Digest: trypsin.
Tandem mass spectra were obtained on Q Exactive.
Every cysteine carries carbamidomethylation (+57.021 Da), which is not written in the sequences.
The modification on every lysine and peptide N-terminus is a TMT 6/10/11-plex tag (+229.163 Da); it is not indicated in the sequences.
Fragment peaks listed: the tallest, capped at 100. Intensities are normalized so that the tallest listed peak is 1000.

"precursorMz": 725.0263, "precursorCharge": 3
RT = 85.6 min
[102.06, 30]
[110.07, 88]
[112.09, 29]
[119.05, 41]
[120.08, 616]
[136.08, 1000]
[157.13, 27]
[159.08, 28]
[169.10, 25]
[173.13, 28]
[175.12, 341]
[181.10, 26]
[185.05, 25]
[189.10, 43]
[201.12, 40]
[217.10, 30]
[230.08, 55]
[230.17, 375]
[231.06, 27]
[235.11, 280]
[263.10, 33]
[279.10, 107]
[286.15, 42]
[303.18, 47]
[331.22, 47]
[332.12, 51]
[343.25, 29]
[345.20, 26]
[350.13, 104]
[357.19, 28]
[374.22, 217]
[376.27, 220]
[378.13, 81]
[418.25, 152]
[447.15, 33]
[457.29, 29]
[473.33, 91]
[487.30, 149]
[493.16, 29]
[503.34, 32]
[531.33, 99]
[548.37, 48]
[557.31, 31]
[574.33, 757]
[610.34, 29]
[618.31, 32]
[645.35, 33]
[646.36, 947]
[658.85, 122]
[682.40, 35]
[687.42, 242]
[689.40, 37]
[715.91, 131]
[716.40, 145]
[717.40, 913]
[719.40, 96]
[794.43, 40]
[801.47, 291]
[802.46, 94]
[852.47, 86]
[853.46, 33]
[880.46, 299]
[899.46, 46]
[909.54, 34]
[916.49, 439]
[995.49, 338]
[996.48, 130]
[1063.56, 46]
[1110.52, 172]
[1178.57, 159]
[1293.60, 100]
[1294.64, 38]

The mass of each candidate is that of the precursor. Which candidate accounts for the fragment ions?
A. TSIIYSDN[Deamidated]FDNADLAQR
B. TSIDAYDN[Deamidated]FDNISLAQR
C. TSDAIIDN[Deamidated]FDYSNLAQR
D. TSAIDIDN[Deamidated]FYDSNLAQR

TSIDAYDN[Deamidated]FDNISLAQR (B).

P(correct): 99%
Assignments: 112.09 [immonium R-NH3], 120.08 [immonium F], 136.08 [immonium Y], 173.13 [internal SI-CO], 175.12 [y1+], 201.12 [internal SI], 230.08 [internal DN], 230.17 [tag ion], 231.06 [internal DN[Deamidated]], 235.11 [internal AY], 263.10 [internal N[Deamidated]F], 279.10 [internal YD], 286.15 [y2-NH3+], 303.18 [y2+], 331.22 [b1+], 350.13 [internal DAY], 357.19 [y3-NH3+], 374.22 [y3+], 418.25 [b2+], 487.30 [y4+], 493.16 [internal DN[Deamidated]FD], 503.34 [a3+], 531.33 [b3+], 574.33 [y5+], 646.36 [b4+], 687.42 [y6+], 689.40 [a5+], 717.40 [b5+], 801.47 [y7+], 852.47 [a6+], 880.46 [b6+], 899.46 [y8-NH3+], 916.49 [y8+], 995.49 [b7+], 1063.56 [y9+], 1110.52 [b8+], 1178.57 [y10+], 1293.60 [y11+]